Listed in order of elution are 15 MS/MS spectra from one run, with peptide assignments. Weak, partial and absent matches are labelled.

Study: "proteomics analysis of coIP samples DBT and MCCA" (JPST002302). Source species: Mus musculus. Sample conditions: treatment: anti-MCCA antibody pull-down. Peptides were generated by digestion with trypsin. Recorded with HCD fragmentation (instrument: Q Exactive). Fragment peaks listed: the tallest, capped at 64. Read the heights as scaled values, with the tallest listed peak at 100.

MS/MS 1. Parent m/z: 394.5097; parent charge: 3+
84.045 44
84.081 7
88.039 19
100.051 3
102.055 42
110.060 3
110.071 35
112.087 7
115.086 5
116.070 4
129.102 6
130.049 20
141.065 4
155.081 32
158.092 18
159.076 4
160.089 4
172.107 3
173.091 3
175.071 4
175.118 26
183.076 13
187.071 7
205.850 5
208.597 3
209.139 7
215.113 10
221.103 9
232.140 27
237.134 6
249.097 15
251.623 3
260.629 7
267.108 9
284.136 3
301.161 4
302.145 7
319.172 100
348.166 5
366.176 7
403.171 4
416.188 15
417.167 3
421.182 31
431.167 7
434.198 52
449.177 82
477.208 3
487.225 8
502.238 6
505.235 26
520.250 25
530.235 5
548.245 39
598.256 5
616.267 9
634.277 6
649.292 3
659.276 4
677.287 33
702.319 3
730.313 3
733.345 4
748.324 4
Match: EAE(-18.01)HVEADSGR (0.60); E(-18.01)AEHVEADSGR (0.30)
Explained peaks (best match): E-18 immonium = 84.045 | D immonium = 88.039 | a1 = 102.055 | H immonium = 110.071 | R-17 immonium = 112.087 | y1-17 = 158.092 | int AD-28 = 159.076 | y3^2 = 160.089 | a2 = 173.091 | y1 = 175.118 | b2-18 = 183.076 | int AD = 187.071 | y4-18^2 = 208.597 | int HV-28 = 209.139 | y2-17 = 215.113 | int E(-18.01)H-28 = 221.103 | y2 = 232.140 | int HV = 237.134 | int E(-18.01)H = 249.097 | y3-18 = 301.161 | y3-17 = 302.145 | y3 = 319.172 | int E(-18.01)HV = 348.166 | int HVE = 366.176 | y4-18 = 416.188 | a4 = 421.182 | b4-18 = 431.167 | y4 = 434.198 | b4 = 449.177 | int E(-18.01)HVE = 477.208 | y5-18 = 487.225 | y5 = 505.235 | a5 = 520.250 | b5-18 = 530.235 | b5 = 548.245 | y6-18 = 616.267 | y6 = 634.277 | a6 = 649.292 | b6-18 = 659.276 | b6 = 677.287 | b7-18 = 730.313 | y7 = 733.345 | b7 = 748.324

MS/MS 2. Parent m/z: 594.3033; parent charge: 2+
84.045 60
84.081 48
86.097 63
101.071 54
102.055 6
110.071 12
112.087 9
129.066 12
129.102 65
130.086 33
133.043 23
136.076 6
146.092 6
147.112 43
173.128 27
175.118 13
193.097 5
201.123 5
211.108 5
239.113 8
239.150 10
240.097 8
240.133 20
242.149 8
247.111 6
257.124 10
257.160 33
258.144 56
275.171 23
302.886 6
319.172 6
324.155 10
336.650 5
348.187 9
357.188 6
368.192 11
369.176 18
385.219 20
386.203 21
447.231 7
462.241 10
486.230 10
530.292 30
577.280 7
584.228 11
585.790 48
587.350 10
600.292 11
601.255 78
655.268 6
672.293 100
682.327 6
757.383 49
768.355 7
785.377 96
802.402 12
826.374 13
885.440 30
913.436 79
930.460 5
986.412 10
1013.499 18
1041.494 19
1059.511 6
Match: RAEEN(+0.98)ALQQK (0.99)
Explained intensity: 77%
Cleavages seen: 7 of 9
Explained peaks: E-18 immonium = 84.045 | K-17 immonium = 84.081 | L/I immonium = 86.097 | Q immonium = 101.071 | E immonium = 102.055 | R-17 immonium = 112.087 | y1-18 = 129.102 | y1-17 = 130.086 | y1 = 147.112 | int LQ = 242.149 | int QQ = 257.124 | y2-18 = 257.160 | y2-17 = 258.144 | y2 = 275.171 | b6^2 = 336.650 | b3 = 357.188 | y3-18 = 385.219 | y3-17 = 386.203 | b4 = 486.230 | b5-17 = 584.228 | parent-17^2 = 585.790 | y5 = 587.350 | b5 = 601.255 | b6-17 = 655.268 | b6 = 672.293 | a7 = 757.383 | b7-17 = 768.355 | b7 = 785.377 | a8 = 885.440 | b8 = 913.436 | a9 = 1013.499 | b9 = 1041.494

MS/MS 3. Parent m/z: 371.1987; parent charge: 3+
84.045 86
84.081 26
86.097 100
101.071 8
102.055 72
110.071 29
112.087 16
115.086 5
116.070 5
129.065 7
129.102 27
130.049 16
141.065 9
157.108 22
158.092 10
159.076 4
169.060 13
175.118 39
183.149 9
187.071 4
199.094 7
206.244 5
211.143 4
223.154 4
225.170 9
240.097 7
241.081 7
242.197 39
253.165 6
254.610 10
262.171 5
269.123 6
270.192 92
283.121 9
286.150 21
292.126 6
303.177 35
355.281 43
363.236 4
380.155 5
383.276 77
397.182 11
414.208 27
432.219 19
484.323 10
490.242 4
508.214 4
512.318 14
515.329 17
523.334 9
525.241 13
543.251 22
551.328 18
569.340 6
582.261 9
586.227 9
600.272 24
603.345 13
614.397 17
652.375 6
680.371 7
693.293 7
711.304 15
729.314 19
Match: RLLEGE(-18.01)EQR (0.80); RLLEGEE(-18.01)QR (0.10)
Explained peaks (best match): E-18 immonium = 84.045 | L/I immonium = 86.097 | Q immonium = 101.071 | E immonium = 102.055 | R-17 immonium = 112.087 | int GE(-18.01)-28 = 141.065 | y1-18 = 157.108 | y1-17 = 158.092 | int EG-28 = 159.076 | int GE(-18.01) = 169.060 | y1 = 175.118 | int EG = 187.071 | int E(-18.01)E = 241.081 | a2 = 242.197 | b2-17 = 253.165 | b2 = 270.192 | y2-17 = 286.150 | y5-17^2 = 292.126 | y2 = 303.177 | a3 = 355.281 | b3 = 383.276 | y3-18 = 414.208 | y3 = 432.219 | a4 = 484.323 | b4 = 512.318 | y4-18 = 525.241 | y4 = 543.251 | b5-18 = 551.328 | b5 = 569.340 | y5-18 = 582.261 | y5 = 600.272 | a6 = 652.375 | b6 = 680.371 | y6-18 = 711.304 | y6 = 729.314

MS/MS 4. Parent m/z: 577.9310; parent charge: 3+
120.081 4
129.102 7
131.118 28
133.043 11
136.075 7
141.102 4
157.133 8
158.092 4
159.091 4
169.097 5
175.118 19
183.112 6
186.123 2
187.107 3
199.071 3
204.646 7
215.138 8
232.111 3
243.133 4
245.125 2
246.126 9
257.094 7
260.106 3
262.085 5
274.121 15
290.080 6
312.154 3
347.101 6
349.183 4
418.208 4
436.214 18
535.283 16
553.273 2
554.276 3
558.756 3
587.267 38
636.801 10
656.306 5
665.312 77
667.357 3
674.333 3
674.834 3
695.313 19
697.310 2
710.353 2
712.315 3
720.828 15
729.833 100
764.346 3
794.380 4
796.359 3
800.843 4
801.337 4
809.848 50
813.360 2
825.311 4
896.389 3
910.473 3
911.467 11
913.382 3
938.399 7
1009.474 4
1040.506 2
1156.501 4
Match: not identified

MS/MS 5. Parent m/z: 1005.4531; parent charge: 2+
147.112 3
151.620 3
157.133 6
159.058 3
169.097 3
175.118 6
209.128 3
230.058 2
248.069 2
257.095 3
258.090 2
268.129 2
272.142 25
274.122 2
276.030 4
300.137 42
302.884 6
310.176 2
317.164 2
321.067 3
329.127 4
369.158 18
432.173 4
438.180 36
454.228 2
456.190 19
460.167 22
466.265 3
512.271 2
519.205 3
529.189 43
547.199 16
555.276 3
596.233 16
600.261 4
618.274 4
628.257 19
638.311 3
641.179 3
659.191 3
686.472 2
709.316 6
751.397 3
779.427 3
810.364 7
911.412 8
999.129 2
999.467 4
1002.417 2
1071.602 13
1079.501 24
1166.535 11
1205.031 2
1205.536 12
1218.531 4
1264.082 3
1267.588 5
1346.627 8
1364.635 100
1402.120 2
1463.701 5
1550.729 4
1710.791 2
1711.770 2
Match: (+26.02)-LC(+57.02)C(+57.02)SVPTSPATTIC(+57.02)SSDK (0.90)
Explained intensity: 66%
Cleavages seen: 12 of 17
Explained peaks: y1 = 147.112 | int PA = 169.097 | int C(+57.02)S-18 = 230.058 | int C(+57.02)S = 248.069 | a2 = 272.142 | int IC(+57.02) = 274.122 | b2 = 300.137 | int C(+57.02)C(+57.02) = 321.067 | a3 = 432.173 | int PTSPA = 454.228 | b3 = 460.167 | a4 = 519.205 | b4-18 = 529.189 | b4 = 547.199 | int PTSPAT = 555.276 | y5 = 596.233 | b5-18 = 628.257 | y6 = 709.316 | y7 = 810.364 | y8 = 911.412 | y10 = 1079.501 | y11 = 1166.535 | y12 = 1267.588 | y13-18 = 1346.627 | y13 = 1364.635 | y14 = 1463.701 | y15 = 1550.729

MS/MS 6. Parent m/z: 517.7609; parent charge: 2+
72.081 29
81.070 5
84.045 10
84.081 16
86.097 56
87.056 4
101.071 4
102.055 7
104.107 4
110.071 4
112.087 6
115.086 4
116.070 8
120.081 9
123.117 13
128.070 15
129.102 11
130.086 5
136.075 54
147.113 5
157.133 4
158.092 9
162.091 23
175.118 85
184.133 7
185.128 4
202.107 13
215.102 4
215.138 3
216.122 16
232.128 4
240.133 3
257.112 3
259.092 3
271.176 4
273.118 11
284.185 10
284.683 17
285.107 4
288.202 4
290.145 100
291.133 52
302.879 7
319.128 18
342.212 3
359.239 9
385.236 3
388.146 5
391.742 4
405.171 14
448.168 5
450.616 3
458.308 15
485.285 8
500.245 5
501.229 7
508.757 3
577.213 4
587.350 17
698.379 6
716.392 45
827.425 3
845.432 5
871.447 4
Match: (+26.02)-YEEEVALR (0.90)
Explained intensity: 57%
Cleavages seen: 7 of 7
Explained peaks: V immonium = 72.081 | E-18 immonium = 84.045 | L/I immonium = 86.097 | E immonium = 102.055 | R-17 immonium = 112.087 | Y immonium = 136.075 | int AL-28 = 157.133 | y1-17 = 158.092 | a1 = 162.091 | y1 = 175.118 | int AL = 185.128 | int EE = 259.092 | y2-17 = 271.176 | y2 = 288.202 | a2 = 291.133 | b2 = 319.128 | y3-17 = 342.212 | y3 = 359.239 | b3 = 448.168 | y4 = 458.308 | parent-18^2 = 508.757 | b4 = 577.213 | y5 = 587.350 | y6-18 = 698.379 | y6 = 716.392 | y7-18 = 827.425 | y7 = 845.432

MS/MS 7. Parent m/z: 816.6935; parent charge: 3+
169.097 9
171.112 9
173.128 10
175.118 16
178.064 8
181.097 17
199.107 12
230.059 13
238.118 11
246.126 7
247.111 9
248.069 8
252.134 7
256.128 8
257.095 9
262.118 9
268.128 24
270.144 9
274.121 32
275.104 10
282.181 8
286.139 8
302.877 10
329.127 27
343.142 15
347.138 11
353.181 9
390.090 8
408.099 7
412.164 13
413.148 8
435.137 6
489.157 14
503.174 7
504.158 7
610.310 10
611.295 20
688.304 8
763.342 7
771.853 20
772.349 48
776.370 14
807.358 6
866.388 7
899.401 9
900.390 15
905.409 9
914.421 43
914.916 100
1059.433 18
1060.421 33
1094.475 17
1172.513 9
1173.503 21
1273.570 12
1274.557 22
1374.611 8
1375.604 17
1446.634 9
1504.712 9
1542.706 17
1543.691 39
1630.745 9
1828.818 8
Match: not identified

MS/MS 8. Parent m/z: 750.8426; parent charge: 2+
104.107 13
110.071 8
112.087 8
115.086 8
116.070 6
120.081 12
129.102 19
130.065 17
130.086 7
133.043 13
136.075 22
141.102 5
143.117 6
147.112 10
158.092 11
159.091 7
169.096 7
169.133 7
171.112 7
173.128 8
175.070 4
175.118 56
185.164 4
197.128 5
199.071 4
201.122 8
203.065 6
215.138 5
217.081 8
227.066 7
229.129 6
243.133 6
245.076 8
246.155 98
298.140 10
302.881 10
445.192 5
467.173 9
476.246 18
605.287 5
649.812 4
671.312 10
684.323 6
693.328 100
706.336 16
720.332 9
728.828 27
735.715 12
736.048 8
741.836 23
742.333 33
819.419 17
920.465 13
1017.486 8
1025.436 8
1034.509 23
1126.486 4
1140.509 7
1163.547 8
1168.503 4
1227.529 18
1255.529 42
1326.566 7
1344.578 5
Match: DSLENTLTETEAR plus a sodium ion in place of a proton (+21.982 Da), site not determined (0.90)
Explained peaks: R-17 immonium = 112.087 | y1-17 = 158.092 | int SL-28 = 173.128 | a2 = 175.070 | y1 = 175.118 | int TL-18 = 197.128 | int SL = 201.122 | b2 = 203.065 | int TL = 215.138 | y2-17 = 229.129 | y2 = 246.155 | b3-18 = 298.140 | b4 = 467.173 | y4 = 476.246 | y5 = 605.287 | y11^2 = 649.812 | y12-18^2 = 684.323 | y12^2 = 693.328 | y6 = 706.336 | parent-18^2 = 741.836 | parent-17^2 = 742.333 | y7 = 819.419 | y8 = 920.465 | y9-17 = 1017.486 | b9 = 1025.436 | y9 = 1034.509 | b10 = 1126.486 | y10-17 = 1168.503 | a11 = 1227.529 | b11 = 1255.529 | b12 = 1326.566

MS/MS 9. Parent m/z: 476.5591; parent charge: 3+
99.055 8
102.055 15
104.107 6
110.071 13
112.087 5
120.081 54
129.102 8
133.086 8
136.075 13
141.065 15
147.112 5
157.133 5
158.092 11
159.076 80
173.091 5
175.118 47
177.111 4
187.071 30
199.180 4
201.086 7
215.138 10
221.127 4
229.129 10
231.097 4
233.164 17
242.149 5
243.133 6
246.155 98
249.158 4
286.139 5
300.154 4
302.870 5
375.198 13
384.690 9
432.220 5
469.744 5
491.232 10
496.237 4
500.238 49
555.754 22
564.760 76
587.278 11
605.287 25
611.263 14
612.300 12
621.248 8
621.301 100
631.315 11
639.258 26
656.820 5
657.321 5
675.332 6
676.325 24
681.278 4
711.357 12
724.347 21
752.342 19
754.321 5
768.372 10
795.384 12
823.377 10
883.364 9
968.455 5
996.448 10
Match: DALESTLAETEAR + a sodium ion in place of a proton (+21.982 Da) (site open) (0.90)
Explained peaks: E immonium = 102.055 | R-17 immonium = 112.087 | y1-17 = 158.092 | a2 = 159.076 | int AE-28 = 173.091 | y1 = 175.118 | b2 = 187.071 | int AE = 201.086 | int TL = 215.138 | y2-17 = 229.129 | int ET = 231.097 | y2 = 246.155 | b3 = 300.154 | y3 = 375.198 | y10-18^2 = 555.754 | y10^2 = 564.760 | y5-18 = 587.278 | y5 = 605.287 | a6 = 611.263 | y11-18^2 = 612.300 | b6-18 = 621.248 | y11^2 = 621.301 | b6 = 639.258 | y12^2 = 656.820 | y12^2 isotope = 657.321 | y6 = 676.325 | a7 = 724.347 | b7 = 752.342 | a8 = 795.384 | b8 = 823.377

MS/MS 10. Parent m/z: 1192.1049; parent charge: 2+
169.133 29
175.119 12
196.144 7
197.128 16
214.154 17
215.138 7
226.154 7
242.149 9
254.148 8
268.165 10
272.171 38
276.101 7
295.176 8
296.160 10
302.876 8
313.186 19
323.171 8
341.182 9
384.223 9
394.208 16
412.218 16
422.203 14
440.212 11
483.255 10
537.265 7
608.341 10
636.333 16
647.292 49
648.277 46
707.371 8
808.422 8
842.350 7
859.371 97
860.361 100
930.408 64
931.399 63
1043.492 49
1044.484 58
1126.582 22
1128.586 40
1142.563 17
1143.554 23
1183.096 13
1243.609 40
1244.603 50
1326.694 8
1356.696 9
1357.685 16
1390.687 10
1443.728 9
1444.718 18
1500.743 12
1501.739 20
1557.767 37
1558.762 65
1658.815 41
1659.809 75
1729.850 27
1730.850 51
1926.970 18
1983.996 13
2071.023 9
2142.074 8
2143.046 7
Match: QIASGPVATGGSITVLAPDSC(+57.02)Q(+0.98)PR (0.95)
Explained intensity: 58%
Cleavages seen: 18 of 23
Explained peaks: int PV-28 = 169.133 | y1 = 175.119 | int PV = 197.128 | a2 = 214.154 | int IT = 215.138 | b2 = 242.149 | int PVA = 268.165 | y2 = 272.171 | b3-18 = 295.176 | b3-17 = 296.160 | b3 = 313.186 | int SGPV = 341.182 | b5-17 = 440.212 | int PVATGG = 483.255 | b6-17 = 537.265 | b7-17 = 636.333 | y5 = 648.277 | b8-17 = 707.371 | b9-17 = 808.422 | y7-18 = 842.350 | y7 = 860.361 | y8 = 931.399 | y9 = 1044.484 | y10 = 1143.554 | parent-18^2 = 1183.096 | y11 = 1244.603 | y12 = 1357.685 | y13 = 1444.718 | y14 = 1501.739 | y15 = 1558.762 | y16 = 1659.809 | y17 = 1730.850 | y19 = 1926.970 | y20 = 1983.996 | y21 = 2071.023 | y22 = 2142.074

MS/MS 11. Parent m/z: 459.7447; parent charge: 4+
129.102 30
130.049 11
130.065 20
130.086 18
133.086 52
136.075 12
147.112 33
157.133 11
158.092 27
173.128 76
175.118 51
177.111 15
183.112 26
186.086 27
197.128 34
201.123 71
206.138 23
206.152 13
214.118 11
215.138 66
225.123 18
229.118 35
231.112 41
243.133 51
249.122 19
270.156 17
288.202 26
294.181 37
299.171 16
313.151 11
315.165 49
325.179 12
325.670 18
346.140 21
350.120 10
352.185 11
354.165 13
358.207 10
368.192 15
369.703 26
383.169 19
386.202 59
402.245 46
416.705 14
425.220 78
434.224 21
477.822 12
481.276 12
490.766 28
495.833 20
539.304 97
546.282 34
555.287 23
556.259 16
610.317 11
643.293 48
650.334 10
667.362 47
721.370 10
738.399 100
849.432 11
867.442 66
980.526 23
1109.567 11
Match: TVNALEVELQ(+0.98)AQHNLR (0.99)
Explained intensity: 65%
Cleavages seen: 12 of 15
Explained peaks: y1-17 = 158.092 | a2 = 173.128 | y1 = 175.118 | b2-18 = 183.112 | int NA = 186.086 | b2 = 201.123 | int VN = 214.118 | int LE-28 = 215.138 | int LE-18 = 225.123 | int EV = 229.118 | int LE = 243.133 | y4^2 = 270.156 | y2 = 288.202 | int NAL = 299.171 | b3 = 315.165 | y5-17^2 = 325.670 | a4 = 358.207 | b4-18 = 368.192 | y6^2 = 369.703 | b4 = 386.202 | y3 = 402.245 | y7^2 = 434.224 | b5-18 = 481.276 | y8^2 = 490.766 | y4 = 539.304 | y9-18^2 = 546.282 | y9^2 = 555.287 | b6-18 = 610.317 | y5-17 = 650.334 | y5 = 667.362 | y6-17 = 721.370 | y6 = 738.399 | y7 = 867.442 | y8 = 980.526 | y9 = 1109.567

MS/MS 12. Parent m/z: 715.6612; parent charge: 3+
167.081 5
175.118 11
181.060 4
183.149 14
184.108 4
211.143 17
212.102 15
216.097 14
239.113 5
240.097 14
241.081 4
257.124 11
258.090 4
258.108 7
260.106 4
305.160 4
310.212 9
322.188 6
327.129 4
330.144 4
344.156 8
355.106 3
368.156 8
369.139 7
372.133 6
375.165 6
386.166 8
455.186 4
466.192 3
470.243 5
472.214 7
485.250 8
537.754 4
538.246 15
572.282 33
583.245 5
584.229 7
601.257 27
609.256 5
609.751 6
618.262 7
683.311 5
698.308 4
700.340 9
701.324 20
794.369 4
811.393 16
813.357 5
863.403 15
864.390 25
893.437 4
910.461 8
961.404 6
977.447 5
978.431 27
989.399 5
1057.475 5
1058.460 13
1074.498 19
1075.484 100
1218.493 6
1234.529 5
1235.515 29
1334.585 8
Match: SQQQEPLVC(+57.02)PNYQ(+0.98)SYFR (0.60); SQQQEPLVC(+57.02)PN(+0.98)YQSYFR (0.35)
Explained peaks (best match): y1 = 175.118 | int PL-28 = 183.149 | int PN-28 = 184.108 | int PL = 211.143 | int PN = 212.102 | b2 = 216.097 | int QE-18 = 240.097 | int QQ = 257.124 | int C(+57.02)P = 258.090 | int QE = 258.108 | int VC(+57.02) = 260.106 | y2-17 = 305.160 | int PLV = 310.212 | y2 = 322.188 | b3-17 = 327.129 | b3 = 344.156 | int QQE-18 = 368.156 | int C(+57.02)PN = 372.133 | int PNY = 375.165 | int QQE = 386.166 | b4-17 = 455.186 | int PLVC(+57.02) = 470.243 | b4 = 472.214 | y3 = 485.250 | y8^2 = 538.246 | y4 = 572.282 | b5-18 = 583.245 | b5-17 = 584.229 | b5 = 601.257 | y9-18^2 = 609.256 | y9-17^2 = 609.751 | y9^2 = 618.262 | y5-18 = 683.311 | b6 = 698.308 | y5 = 701.324 | b7-17 = 794.369 | b7 = 811.393 | y6 = 864.390 | b8-17 = 893.437 | b8 = 910.461 | y7-17 = 961.404 | y7 = 978.431 | y8-18 = 1057.475 | y8-17 = 1058.460 | y8 = 1075.484 | y9-17 = 1218.493 | y9 = 1235.515 | y10 = 1334.585

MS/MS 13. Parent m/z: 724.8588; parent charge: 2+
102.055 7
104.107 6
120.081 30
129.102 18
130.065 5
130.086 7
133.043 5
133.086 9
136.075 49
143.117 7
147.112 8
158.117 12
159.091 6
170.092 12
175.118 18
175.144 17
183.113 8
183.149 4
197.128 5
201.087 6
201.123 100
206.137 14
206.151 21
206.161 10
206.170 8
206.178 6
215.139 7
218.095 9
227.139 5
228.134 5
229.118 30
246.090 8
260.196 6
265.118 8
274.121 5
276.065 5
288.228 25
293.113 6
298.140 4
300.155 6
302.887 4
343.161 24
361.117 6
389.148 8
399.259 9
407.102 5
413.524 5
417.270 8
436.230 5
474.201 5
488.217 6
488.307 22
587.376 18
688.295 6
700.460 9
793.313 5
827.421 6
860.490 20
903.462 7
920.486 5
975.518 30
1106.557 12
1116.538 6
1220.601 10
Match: DLNMDC(+57.02)IIAE(+14.02)IK (0.85)
Explained intensity: 42%
Cleavages seen: 8 of 11
Explained peaks: y1-18 = 129.102 | y1-17 = 130.086 | C(cam) immonium = 133.043 | y1 = 147.112 | a2 = 201.123 | b2 = 229.118 | y2 = 260.196 | b3 = 343.161 | int NMD = 361.117 | int DC(+57.02)I = 389.148 | int MDC(+57.02) = 407.102 | b4 = 474.201 | y5 = 587.376 | y6 = 700.460 | y7 = 860.490 | y8 = 975.518 | y9 = 1106.557 | y10 = 1220.601

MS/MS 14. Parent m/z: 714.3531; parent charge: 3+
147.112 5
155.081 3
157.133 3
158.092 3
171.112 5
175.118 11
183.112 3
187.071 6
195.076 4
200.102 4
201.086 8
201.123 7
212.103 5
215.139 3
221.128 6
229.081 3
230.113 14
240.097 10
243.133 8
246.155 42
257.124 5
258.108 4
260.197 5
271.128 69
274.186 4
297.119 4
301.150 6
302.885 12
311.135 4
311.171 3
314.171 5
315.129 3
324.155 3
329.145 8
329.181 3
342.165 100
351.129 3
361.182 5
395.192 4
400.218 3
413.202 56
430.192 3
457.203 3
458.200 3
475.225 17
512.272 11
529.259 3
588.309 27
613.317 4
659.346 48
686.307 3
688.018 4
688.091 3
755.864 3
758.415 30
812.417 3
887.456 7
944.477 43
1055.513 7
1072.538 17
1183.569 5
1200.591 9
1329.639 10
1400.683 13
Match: (+27.99)-LEAAVTQAEQQGEVALNDAR (0.85)
Explained intensity: 91%
Cleavages seen: 18 of 19
Explained peaks: y1-17 = 158.092 | int AV = 171.112 | y1 = 175.118 | int VT-18 = 183.112 | int GE = 187.071 | int QA = 200.102 | int EA = 201.086 | int VT = 201.123 | int TQ-18 = 212.103 | int TQ = 230.113 | int EQ-18 = 240.097 | a2 = 243.133 | y2 = 246.155 | int QQ = 257.124 | int EQ = 258.108 | b2 = 271.128 | int QGE-18 = 297.119 | int TQA = 301.150 | int QAE-18 = 311.135 | int VTQ-18 = 311.171 | a3 = 314.171 | int QGE = 315.129 | b3-18 = 324.155 | int QAE = 329.145 | int VTQ = 329.181 | b3 = 342.165 | y3 = 361.182 | b4-18 = 395.192 | int AVTQ = 400.218 | b4 = 413.202 | int TQAE = 430.192 | int QAEQ = 457.203 | y4-17 = 458.200 | y4 = 475.225 | b5 = 512.272 | y5 = 588.309 | b6 = 613.317 | y6 = 659.346 | y14-18^2 = 755.864 | y7 = 758.415 | b8 = 812.417 | y8 = 887.456 | y9 = 944.477 | y10-17 = 1055.513 | y10 = 1072.538 | y11-17 = 1183.569 | y11 = 1200.591 | y12 = 1329.639 | y13 = 1400.683

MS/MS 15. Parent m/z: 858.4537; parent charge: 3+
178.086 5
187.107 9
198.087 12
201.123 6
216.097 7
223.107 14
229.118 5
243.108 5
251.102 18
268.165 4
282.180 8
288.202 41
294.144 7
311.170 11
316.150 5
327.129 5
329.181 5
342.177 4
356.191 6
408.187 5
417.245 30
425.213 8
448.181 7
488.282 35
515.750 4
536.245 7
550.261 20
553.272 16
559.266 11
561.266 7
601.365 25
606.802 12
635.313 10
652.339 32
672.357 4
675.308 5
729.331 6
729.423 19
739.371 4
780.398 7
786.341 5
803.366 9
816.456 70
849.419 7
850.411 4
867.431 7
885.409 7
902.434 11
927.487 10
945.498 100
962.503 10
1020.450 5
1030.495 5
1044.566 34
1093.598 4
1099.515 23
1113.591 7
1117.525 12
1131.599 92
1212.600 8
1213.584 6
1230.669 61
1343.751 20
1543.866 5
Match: SIGATLTDVDDLIFK(+57.02)LAYYEIR (0.30)
Explained peaks: b2 = 201.123 | y2 = 288.202 | b4-18 = 311.170 | b4 = 329.181 | y3 = 417.245 | y7 = 927.487